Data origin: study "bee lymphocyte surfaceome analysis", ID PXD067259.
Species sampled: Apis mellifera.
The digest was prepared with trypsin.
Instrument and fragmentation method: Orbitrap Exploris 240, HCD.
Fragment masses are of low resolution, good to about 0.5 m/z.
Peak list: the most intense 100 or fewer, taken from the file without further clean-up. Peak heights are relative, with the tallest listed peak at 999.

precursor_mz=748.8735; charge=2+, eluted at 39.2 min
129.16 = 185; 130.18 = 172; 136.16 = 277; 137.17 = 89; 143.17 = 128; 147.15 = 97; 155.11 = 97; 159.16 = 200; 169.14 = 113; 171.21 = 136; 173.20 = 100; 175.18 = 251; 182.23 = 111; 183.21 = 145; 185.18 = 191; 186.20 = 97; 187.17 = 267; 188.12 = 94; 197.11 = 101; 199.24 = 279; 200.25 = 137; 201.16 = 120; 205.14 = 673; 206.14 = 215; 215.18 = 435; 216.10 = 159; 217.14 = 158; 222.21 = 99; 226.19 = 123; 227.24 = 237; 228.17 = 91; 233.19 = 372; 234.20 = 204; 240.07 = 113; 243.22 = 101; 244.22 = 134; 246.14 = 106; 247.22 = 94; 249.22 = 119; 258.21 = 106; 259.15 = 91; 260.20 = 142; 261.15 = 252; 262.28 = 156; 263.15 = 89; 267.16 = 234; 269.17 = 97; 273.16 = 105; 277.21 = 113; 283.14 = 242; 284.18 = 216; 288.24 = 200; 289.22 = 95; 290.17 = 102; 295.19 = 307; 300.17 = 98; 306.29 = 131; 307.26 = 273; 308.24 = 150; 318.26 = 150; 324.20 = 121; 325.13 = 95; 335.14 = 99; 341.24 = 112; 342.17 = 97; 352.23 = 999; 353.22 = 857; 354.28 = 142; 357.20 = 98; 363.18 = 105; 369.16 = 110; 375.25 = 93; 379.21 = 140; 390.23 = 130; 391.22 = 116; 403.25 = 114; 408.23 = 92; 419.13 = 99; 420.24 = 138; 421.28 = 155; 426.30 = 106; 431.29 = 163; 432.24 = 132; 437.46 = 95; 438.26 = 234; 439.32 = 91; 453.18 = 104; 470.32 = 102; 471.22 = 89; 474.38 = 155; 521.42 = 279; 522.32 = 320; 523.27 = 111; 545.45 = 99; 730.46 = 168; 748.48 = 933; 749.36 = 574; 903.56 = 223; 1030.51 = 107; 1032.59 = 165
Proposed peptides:
1. FFGIEGAGEDVSIR - 90%
Calculated mass: 1495.7307 Da
Matched intensity: 16%
Source protein: NADPH--cytochrome P450 reductase (LOC724870, A0A7M7H363)
Protein positions: 249-262
Neutral mass: 1495.732 Da
Order not shown by the fragments: G6-D10
Ions assigned: {"175.18": "y1", "267.16": "a2", "277.21": "b2-H2O", "288.24": "y2", "295.19": "b2", "324.20": "a3", "352.23": "b3", "375.25": "y3", "474.38": "y4", "903.56": "y9", "1032.59": "y10"}